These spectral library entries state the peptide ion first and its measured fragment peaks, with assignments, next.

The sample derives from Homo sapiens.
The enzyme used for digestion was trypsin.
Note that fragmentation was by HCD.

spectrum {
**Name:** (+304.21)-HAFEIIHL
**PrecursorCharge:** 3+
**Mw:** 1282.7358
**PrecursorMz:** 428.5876
1) 110.071|100.0 = imm(H)
2) 120.081|36.8 = imm(F)
3) 136.075|10.6
4) 156.076|4.2
5) 191.118|5.7
6) 207.643|40.8
7) 221.641|26.5 = b1 2+
8) 223.155|4.4
9) 227.756|7.2
10) 230.171|6.4
11) 251.151|8.7 = y2-H2O
12) 257.159|11.2 = b2 2+
13) 269.161|20.6 = y2
14) 277.118|9.1 = FE internal
15) 305.215|22.9 = tag ion
16) 316.696|9.4
17) 330.695|10.7 = b3 2+
18) 335.229|5.4
19) 381.218|6.3
20) 388.289|5.7
21) 390.306|4.9
22) 395.215|36.5 = b4 2+
23) 404.286|10.6
24) 406.262|24.3
25) 414.280|7.2 = a1
26) 418.300|19.6
27) 442.274|23.0 = b1
28) 451.321|65.4
29) 505.329|4.5
30) 513.310|11.7 = b2
31) 519.348|18.2
32) 531.386|7.2
33) 564.404|18.8
34) 578.385|4.9
35) 588.367|31.6
36) 606.378|37.9
37) 691.467|4.7
38) 719.462|7.6
39) 743.482|4.2
40) 789.421|10.6 = b4
}
Confidence in the match: probable

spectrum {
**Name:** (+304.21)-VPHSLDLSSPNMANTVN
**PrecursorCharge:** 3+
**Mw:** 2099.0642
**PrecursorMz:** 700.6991
1) 110.071|44.6 = imm(H)
2) 120.081|32.5
3) 136.076|19.9
4) 173.128|16.0
5) 175.119|23.8
6) 198.087|19.5
7) 201.123|12.9
8) 212.103|37.3
9) 216.098|13.3
10) 230.171|19.7
11) 255.097|12.8
12) 288.203|34.1
13) 305.215|31.2 = tag ion
14) 319.702|18.8 = b3 2+
15) 354.212|12.0 = b4-H2O 2+
16) 363.218|20.6 = b4 2+
17) 390.307|19.8
18) 404.284|53.9 = b1
19) 418.301|100.0
20) 451.322|50.1
21) 477.273|69.4 = b6 2+
22) 533.815|28.5 = b7 2+
23) 564.405|15.5
24) 568.325|19.0 = b8-H2O 2+
25) 568.827|25.7 = b8-H2O 2+ isotope
26) 577.327|12.4 = b8 2+
27) 577.831|16.9 = b8 2+ isotope
28) 602.836|23.2
29) 603.337|27.7
30) 611.841|41.5 = b9-H2O 2+
31) 620.845|16.6 = b9 2+
32) 621.348|19.8 = b9 2+ isotope
33) 673.422|31.6
34) 726.393|32.1 = b11 2+
35) 726.895|72.4
36) 747.394|22.2
37) 792.417|14.9
38) 837.482|12.7
39) 931.520|15.8
40) 1240.728|14.6
}
Confidence in the match: secure

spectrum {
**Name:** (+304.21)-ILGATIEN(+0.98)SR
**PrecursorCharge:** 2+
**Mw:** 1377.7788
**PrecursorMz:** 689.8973
1) 110.071|6.9
2) 112.087|2.0 = imm(R-NH3)
3) 116.071|1.5
4) 136.076|3.5
5) 158.092|3.8 = y1-NH3
6) 175.119|10.9 = y1
7) 230.172|2.7
8) 232.178|1.6
9) 233.181|2.9
10) 244.141|2.1 = y2-H2O
11) 245.125|4.7 = y2-NH3
12) 262.151|100.0 = y2
13) 305.215|5.9 = tag ion
14) 331.172|3.5
15) 359.168|3.1 = y3-H2O
16) 360.151|2.2 = y3-NH3
17) 377.178|9.9 = y3
18) 390.305|6.4 = a1
19) 418.300|11.9 = b1
20) 451.323|3.4
21) 531.384|5.6 = b2
22) 548.374|2.5
23) 577.334|2.3
24) 588.406|3.5 = b3
25) 659.443|5.2 = b4
26) 742.482|2.2 = b5-H2O
27) 760.490|7.0 = b5
28) 848.409|2.0 = y8
29) 873.574|1.5 = b6
30) 956.508|1.5
31) 957.504|2.5
32) 961.494|3.7 = y9
33) 1002.619|2.5 = b7
34) 1117.644|6.7 = b8
35) 1199.636|1.9
36) 1200.626|3.3
37) 1216.653|3.4
38) 1217.648|15.0
39) 1218.647|21.0
40) 1224.659|2.7
}
Confidence in the match: secure

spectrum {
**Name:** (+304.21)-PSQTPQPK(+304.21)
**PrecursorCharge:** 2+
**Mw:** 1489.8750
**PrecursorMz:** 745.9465
1) 110.071|7.8
2) 226.119|4.9 = PQ internal
3) 230.172|8.1
4) 232.178|5.4
5) 233.182|9.8
6) 305.216|16.8 = tag ion
7) 387.237|6.7
8) 388.289|4.1
9) 394.255|6.0
10) 406.262|4.3
11) 451.323|6.6 = y1
12) 461.307|4.5 = a2
13) 489.302|11.2 = b2
14) 505.333|4.0
15) 506.330|4.4
16) 548.375|100.0 = y2
17) 576.369|4.5
18) 589.365|8.1 = a3
19) 599.350|6.9 = b3-H2O
20) 612.349|4.7
21) 617.361|30.1 = b3
22) 659.409|5.9 = y3-NH3
23) 674.388|6.3
24) 690.413|12.3 = a4
25) 700.396|7.1 = b4-H2O
26) 718.408|45.9 = b4
27) 738.450|6.7
28) 739.433|4.8
29) 773.486|62.0 = y4
30) 832.486|3.7
31) 874.534|9.9 = y5
32) 915.536|7.4
33) 943.521|27.2 = b6
34) 1186.676|5.3
35) 1312.732|6.5
36) 1328.762|10.1
37) 1329.753|26.6
38) 1330.750|30.7
39) 1334.761|5.9
40) 1335.767|6.6
}
Confidence in the match: secure

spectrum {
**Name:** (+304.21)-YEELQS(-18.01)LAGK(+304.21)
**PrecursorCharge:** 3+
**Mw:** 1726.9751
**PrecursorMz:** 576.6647
1) 153.066|3.2
2) 155.118|8.2
3) 173.128|2.8
4) 180.077|2.8 = QS(-18.01)-H2O internal
5) 181.061|3.0
6) 198.087|9.3 = QS(-18.01) internal
7) 233.180|4.8
8) 238.155|5.7
9) 242.149|2.9 = LQ internal
10) 265.165|4.6
11) 266.150|20.5
12) 283.176|4.0
13) 294.145|4.8
14) 305.215|12.6 = tag ion
15) 311.171|3.2 = LQS(-18.01) internal
16) 388.288|10.6
17) 440.285|4.3 = a1
18) 451.321|7.3 = y1
19) 468.279|19.9 = b1
20) 490.332|4.8 = y2-H2O
21) 508.342|36.2 = y2
22) 533.373|3.4
23) 552.798|4.5
24) 561.369|9.5 = y3-H2O
25) 569.326|3.6 = a2
26) 579.379|30.1 = y3
27) 589.366|2.7
28) 597.321|34.9 = b2
29) 692.464|2.6 = y4
30) 698.368|15.7 = a3
31) 708.351|3.0 = b3-H2O
32) 725.365|3.1
33) 726.363|100.0 = b3
34) 761.484|5.2 = y5
35) 811.452|8.0 = a4
36) 821.435|2.7 = b4-H2O
37) 839.447|34.3 = b4
38) 872.517|4.0 = y6-NH3
39) 967.508|4.1 = b5
40) 1036.527|6.0 = b6
}
Confidence in the match: probable

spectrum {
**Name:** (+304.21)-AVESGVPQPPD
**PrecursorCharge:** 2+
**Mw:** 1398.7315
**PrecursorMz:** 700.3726
1) 110.071|11.2
2) 115.087|5.5
3) 136.076|2.8
4) 159.091|4.2
5) 175.119|4.3
6) 195.113|3.2 = PP internal
7) 226.118|12.8 = PQ internal
8) 230.172|7.3
9) 231.097|60.4 = y2
10) 233.180|4.8
11) 305.215|10.5 = tag ion
12) 323.226|2.7
13) 328.150|100.0 = y3
14) 331.683|3.8
15) 348.257|3.8 = a1
16) 376.253|11.0 = b1
17) 388.289|3.5
18) 392.250|2.8
19) 408.720|7.6
20) 442.275|8.9
21) 451.321|11.1
22) 475.321|9.4 = b2
23) 487.763|11.0
24) 501.760|4.3
25) 508.343|6.9
26) 548.375|5.6
27) 579.382|4.4
28) 604.363|10.9 = b3
29) 605.331|3.9
30) 662.360|7.1
31) 691.394|10.4 = b4
32) 730.407|4.2 = b5-H2O
33) 747.423|3.7
34) 748.416|45.0 = b5
35) 756.422|3.2
36) 816.434|3.5
37) 819.490|17.3 = a6
38) 847.485|32.3 = b6
39) 961.564|2.9
40) 1072.593|3.9 = b8
}
Confidence in the match: secure